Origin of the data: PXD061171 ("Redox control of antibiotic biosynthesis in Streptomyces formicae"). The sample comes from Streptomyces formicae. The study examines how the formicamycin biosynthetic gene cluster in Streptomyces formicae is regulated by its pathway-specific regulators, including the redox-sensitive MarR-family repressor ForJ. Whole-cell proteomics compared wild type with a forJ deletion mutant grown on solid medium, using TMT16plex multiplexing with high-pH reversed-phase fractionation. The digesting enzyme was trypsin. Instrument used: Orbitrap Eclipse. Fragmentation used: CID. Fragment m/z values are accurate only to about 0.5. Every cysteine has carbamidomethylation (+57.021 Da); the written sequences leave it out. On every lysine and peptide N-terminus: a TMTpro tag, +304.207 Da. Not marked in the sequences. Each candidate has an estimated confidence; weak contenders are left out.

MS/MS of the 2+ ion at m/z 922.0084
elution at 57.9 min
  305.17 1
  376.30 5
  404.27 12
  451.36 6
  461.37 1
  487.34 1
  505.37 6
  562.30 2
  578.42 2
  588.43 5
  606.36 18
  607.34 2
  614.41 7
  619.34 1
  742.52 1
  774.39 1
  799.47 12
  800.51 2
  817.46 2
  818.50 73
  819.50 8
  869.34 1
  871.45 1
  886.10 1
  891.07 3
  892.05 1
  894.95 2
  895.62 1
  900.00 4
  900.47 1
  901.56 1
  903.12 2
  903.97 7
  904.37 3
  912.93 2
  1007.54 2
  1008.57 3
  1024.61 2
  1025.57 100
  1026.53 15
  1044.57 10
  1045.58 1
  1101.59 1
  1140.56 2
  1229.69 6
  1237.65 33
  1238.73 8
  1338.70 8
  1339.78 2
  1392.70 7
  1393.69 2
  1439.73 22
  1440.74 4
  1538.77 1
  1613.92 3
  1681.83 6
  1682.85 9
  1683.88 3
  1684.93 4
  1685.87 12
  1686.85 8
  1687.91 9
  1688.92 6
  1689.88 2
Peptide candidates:
1. VTTPDPEGQYK (confident, 99%)
Chemical formula: C70[13C]14H133N15[15N]4O26
Calculated monoisotopic mass: 1842.0020 Da
Error: +0.1 ppm
Matched intensity: 75%
Cleavages seen: 8 of 10
Protein's organism: Streptomyces formicae
Order taken from the database: P4-D5, P6-E7
Peak identities:
451.36 y1
614.41 y2
799.47 y4
1025.57 y6
1237.65 y8
1338.70 y9
1439.73 y10
404.27 b1
505.37 b2
606.36 b3
818.50 b5
1044.57 b7
1101.59 b8
1229.69 b9
1392.70 b10
1007.54 y6-H2O
1008.57 y6-NH3
487.34 b2-H2O
588.43 b3-H2O
376.30 a1
578.42 a3
607.34 b3 isotope
819.50 b5 isotope
1045.58 b7 isotope
1238.73 y8 isotope
1339.78 y9 isotope
1393.69 b10 isotope
1440.74 y10 isotope